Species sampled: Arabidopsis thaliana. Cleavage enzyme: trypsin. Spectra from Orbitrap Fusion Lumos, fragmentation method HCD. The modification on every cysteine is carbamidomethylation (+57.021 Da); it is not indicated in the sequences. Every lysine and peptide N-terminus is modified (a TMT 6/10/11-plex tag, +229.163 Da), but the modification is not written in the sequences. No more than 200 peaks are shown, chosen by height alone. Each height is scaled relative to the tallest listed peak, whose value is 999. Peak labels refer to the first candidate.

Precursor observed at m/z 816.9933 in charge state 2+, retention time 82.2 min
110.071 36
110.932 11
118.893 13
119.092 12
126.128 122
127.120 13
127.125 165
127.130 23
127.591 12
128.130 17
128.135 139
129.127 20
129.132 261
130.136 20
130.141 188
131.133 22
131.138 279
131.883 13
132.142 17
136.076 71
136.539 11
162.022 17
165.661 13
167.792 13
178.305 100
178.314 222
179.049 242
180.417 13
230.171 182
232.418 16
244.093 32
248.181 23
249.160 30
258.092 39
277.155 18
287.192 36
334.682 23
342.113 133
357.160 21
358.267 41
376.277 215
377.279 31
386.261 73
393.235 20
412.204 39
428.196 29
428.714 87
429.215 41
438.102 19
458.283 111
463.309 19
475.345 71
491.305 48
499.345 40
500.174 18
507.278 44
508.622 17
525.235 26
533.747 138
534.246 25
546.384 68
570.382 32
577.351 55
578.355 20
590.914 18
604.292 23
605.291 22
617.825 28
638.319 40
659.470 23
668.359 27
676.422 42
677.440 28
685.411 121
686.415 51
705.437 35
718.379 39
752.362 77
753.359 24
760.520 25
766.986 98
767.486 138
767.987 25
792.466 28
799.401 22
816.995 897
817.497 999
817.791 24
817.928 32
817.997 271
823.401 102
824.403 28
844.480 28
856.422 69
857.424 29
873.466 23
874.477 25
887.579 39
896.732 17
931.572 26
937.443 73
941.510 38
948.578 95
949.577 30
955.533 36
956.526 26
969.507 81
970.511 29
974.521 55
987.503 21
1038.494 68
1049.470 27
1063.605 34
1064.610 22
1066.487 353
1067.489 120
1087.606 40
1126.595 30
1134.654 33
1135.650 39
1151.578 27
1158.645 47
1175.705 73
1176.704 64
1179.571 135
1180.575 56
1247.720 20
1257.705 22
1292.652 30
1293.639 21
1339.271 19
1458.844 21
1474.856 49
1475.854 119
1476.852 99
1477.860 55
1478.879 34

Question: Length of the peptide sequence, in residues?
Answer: It has 12 residues.

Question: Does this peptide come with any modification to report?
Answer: None.

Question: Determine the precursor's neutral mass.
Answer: 1631.972 Da, which is the difference m/z − 1.00728 multiplied by 2.

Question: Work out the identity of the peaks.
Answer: y(1) 376.277, y(2) 475.345, y(3) 546.384, y(4) 659.470, y(5) 760.520, y(7) 948.578, y(8) 1063.605, y(10) 1247.720, b(1) 287.192, b(2) 386.261, b(3) 499.345, b(4) 570.382, b(5) 685.411, b(7) 873.466, b(8) 974.521, b(9) 1087.606, b(10) 1158.645, b(11) 1257.705, a(2) 358.267, precursor²⁺ 816.995, int(ADG) 244.093, cleaved tag 230.171, reporter ion 126.128, reporter ion 127.120, reporter ion 127.125, reporter ion 127.130, reporter ion 128.130, reporter ion 128.135, reporter ion 129.127, reporter ion 129.132, reporter ion 130.136, reporter ion 130.141, reporter ion 131.133, reporter ion 131.138, reporter ion 13C 132.142, y(1) 13C 377.279, b(5) 13C 686.415, precursor²⁺ 13C 817.497, precursor²⁺ 13C2 817.997, b(7) 13C 874.477, y(7) 13C 949.577, y(8) 13C 1064.610

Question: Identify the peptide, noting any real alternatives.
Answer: GVLADGMTIAVK
How sure: 99%

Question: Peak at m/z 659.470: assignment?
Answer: The peak at m/z 659.470 comes from y(4), that is, the last 4 residues (IAVK), charge 1+.

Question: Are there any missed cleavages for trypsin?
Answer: It has none.

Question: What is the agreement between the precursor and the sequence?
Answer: The calculated m/z equals 816.9916; accordingly, the error equals +2.1 ppm.